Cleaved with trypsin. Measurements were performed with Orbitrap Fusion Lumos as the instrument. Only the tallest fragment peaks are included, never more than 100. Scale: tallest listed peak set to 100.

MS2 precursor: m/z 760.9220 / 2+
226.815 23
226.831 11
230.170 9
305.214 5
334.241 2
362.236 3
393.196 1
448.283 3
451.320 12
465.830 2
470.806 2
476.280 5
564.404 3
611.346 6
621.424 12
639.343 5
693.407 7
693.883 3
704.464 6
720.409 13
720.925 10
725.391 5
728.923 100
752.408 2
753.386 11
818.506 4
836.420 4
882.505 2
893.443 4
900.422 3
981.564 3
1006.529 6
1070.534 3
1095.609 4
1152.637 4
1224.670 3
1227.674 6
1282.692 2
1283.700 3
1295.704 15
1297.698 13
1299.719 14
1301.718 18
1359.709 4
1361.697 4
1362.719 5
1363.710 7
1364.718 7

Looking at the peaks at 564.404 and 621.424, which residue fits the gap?
Observed 57.020, residue mass 57.021, matched to glycine (G).

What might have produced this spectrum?
1) [TMTpro]-GNYNM[Oxidation]GLK[TMTpro] (prob. 99%)

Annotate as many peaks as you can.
{"prec-CH4SO^2": 728.923, "y(1)": 451.320, "y(3)": 621.424, "b(4)": 753.386, "y(4)-CH4SO": 704.464, "b(7)-CH4SO": 1006.529, "a(3)": 611.346, "a(4)": 725.391, "b(3)": 639.343, "tag ion": 305.214, "b(2)": 476.280, "y(5)-CH4SO": 818.506, "y(7)-CH4SO": 1095.609, "b(6)-CH4SO": 893.443, "b(5)-CH4SO": 836.420, "y(6)-CH4SO": 981.564, "b(7)": 1070.534, "b(1)": 362.236, "a(2)": 448.283, "b(5)": 900.422, "y(2)": 564.404, "prec-NH3^2": 752.408, "y(5)": 882.505, "a(1)": 334.241}

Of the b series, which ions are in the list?
b1, b2, b3, b4, b5 and b7.

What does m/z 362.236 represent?
The signal at m/z 362.236 corresponds to b(1), namely the first residue (G), charge 1+.